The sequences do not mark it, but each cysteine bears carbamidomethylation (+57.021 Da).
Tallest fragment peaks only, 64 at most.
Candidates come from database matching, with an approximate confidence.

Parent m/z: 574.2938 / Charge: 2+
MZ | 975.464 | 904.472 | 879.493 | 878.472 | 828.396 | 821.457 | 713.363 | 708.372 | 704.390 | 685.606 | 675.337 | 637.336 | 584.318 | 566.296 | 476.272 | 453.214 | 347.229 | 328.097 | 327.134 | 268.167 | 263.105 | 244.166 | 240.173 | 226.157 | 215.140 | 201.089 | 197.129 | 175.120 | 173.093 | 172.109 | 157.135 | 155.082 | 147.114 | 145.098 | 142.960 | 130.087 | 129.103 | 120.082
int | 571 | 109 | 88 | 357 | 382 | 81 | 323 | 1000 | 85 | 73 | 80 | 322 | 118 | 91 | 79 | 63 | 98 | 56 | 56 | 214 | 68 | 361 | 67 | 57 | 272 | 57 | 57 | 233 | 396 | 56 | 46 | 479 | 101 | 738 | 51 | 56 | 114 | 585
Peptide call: GDPGIAALYDR [0.99]
Modified residues: none
Elemental formula: C50H78N14O17
Precursor mass error: +5.3 ppm
Bond coverage: 7 of 10
Measured neutral mass: 1146.573 Da
Residues the ladder does not order: G1-P3, Y9-D10
Interpreted peaks:
m/z 175.12: y1
m/z 453.21: y3
m/z 566.30: y4
m/z 637.34: y5
m/z 708.37: y6
m/z 821.46: y7
m/z 878.47: y8
m/z 327.13: b4
m/z 268.17: int PGI

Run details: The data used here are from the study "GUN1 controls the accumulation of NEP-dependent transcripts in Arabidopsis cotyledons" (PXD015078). The material is from Arabidopsis thaliana. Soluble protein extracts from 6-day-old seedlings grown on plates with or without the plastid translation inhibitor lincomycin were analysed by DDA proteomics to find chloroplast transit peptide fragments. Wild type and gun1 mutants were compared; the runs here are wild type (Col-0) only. Conditions of this sample: strain: Col-0; genotype: wild type; material: seedlings (cotyledons); treatment: lincomycin; time: 6 days after sowing; extract: soluble protein fraction. Enzyme: trypsin. Data acquired on Q Exactive.